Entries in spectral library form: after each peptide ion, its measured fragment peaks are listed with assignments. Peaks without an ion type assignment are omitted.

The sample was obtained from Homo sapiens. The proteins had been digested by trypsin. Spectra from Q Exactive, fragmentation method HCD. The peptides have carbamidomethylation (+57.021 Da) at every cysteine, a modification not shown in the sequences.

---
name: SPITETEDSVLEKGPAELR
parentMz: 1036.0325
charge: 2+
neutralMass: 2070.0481
mz: [157.097,175.119,185.092,280.166,288.203,298.176,381.213,399.224,510.256,528.267,585.335,611.303,629.312,642.356,740.345,770.451,772.401,873.383,887.446,899.494,942.404,943.985,992.514,1012.578,1027.025,1041.472,1111.646,1172.565,1198.679,1301.608,1313.706,1442.748,1543.796,1672.839,1773.885]
intensity: [164,170,270,119,315,197,186,227,242,190,262,113,125,999,117,581,167,257,565,513,119,111,171,718,514,204,266,104,652,107,547,434,637,321,398]
assignment: ["a2+","y1+","b2+","b3-H2O+","y2+","b3+","b4-H2O+","b4+","b5-H2O+","b5+","y5+","b6-H2O+","b6+","y6+","b7-H2O+","y7+","y14++","b8+","y16++","y8+","b9-H2O+","y17++","y18++","y9+","p-H2O++","b10-H2O+","y10+","b11+","y11+","b12+","y12+","y13+","y14+","y15+","y16+"]
Estimated confidence: 99%

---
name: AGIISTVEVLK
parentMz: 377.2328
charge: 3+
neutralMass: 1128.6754
mz: [102.055,129.102,130.086,147.113,185.165,201.123,213.160,229.118,294.192,342.202,359.265,371.228,442.265,470.297,488.307,515.318,525.303,543.313,587.375,642.381]
intensity: [168,489,369,752,176,124,88,345,56,353,385,163,63,400,979,247,208,999,607,112]
assignment: ["E immonium","y1-H2O+","y1-NH3+","y1+","int VL-CO","int IS","int VL","int VE","y5++","int EVL","y3+","p-H2O+++","b5+","y4-H2O+","y4+","a6+","b6-H2O+","b6+","y5+","b7+"]
Estimated confidence: 95%

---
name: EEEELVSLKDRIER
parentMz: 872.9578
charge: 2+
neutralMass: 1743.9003
mz: [175.119,231.098,241.082,259.093,417.245,499.166,573.346,614.871,630.261,679.392,743.913,808.434,863.950,999.557,1016.586,1098.627,1172.567,1570.793]
intensity: [208,71,36,57,45,34,207,95,44,84,125,106,999,80,39,44,137,133]
assignment: ["y1+","a2+","b2-H2O+","b2+","y3+","b4-H2O+","y4+","y10++","b5+","y11++","y12++","y13++","p-H2O++","y8-NH3+","y8+","y9-NH3+","b10+","b13+"]
Estimated confidence: 99%

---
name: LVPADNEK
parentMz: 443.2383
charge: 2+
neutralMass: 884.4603
mz: [129.102,130.086,141.102,147.113,169.097,185.165,213.160,230.077,258.145,276.155,284.124,337.161,373.171,390.198,398.167,430.157,488.197,505.224,527.209,576.261,655.303,656.288,673.314]
intensity: [183,79,119,121,85,806,177,27,43,40,111,999,40,158,112,30,43,255,166,579,55,67,988]
assignment: ["y1-H2O+","y1-NH3+","int PA-CO","y1+","int PA","a2+","b2+","int DN","y2-H2O+","y2+","int PAD","y6++","y3-NH3+","y3+","int PADN","int ADNE","y4-NH3+","y4+","int PADNE","y5+","y6-H2O+","y6-NH3+","y6+"]
Estimated confidence: 99%